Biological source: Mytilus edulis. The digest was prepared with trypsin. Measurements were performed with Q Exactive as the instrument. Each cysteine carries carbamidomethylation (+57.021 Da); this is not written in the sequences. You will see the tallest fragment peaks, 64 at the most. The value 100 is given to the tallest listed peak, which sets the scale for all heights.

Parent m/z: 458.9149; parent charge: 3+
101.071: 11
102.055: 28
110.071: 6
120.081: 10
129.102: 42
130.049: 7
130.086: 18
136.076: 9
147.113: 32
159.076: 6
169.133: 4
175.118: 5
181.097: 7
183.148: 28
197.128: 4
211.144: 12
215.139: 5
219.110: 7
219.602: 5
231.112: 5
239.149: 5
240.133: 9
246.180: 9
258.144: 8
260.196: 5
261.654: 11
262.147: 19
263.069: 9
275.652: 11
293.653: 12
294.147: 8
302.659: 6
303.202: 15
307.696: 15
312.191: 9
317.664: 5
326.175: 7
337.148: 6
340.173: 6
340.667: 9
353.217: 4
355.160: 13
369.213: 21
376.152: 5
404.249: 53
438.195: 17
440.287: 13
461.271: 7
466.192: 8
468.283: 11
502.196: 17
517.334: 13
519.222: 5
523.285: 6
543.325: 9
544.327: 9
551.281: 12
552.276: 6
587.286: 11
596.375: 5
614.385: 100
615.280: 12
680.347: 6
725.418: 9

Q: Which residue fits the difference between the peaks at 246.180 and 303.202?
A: Spacing 57.022 -> glycine (G), residue mass 57.021.

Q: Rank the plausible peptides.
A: QKDM[Oxidation]LEPITGVK
Conf.: high, 99%
Could also be: -

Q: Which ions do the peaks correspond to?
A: 101.071 = a1, 102.055 = Imm-E, 120.081 = b2-H2O^2, 129.102 = y1-H2O, 130.086 = y1-NH3, 147.113 = y1, 159.076 = int(TG), 183.148 = int(PI-CO), 197.128 = int(IT-H2O), 211.144 = int(PI), 215.139 = int(IT), 239.149 = b2-H2O, 240.133 = b2-NH3, 246.180 = y2, 258.144 = int(TGV), 263.069 = int(DM[Oxidation]), 303.202 = y3, 307.696 = y6^2, 312.191 = int(PIT), 355.160 = b3-NH3, 369.213 = int(PITG), 376.152 = int(DM[Oxidation]L), 404.249 = y4, 468.283 = int(PITGV), 502.196 = b4-NH3, 517.334 = y5, 519.222 = b4, 551.281 = y10-NH3^2, 596.375 = y6-H2O, 614.385 = y6, 615.280 = b5-NH3, 725.418 = y7-H2O

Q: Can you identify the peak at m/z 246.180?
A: The peak at m/z 246.180 belongs to y2, i.e. the last 2 residues (VK), charge 1+.

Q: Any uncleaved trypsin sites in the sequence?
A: Yes, 1; the enzyme did not cut after K2.

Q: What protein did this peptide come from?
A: Pyruvate kinase (MEDL_53070, A0A8S3U4G4), residues 606 to 617.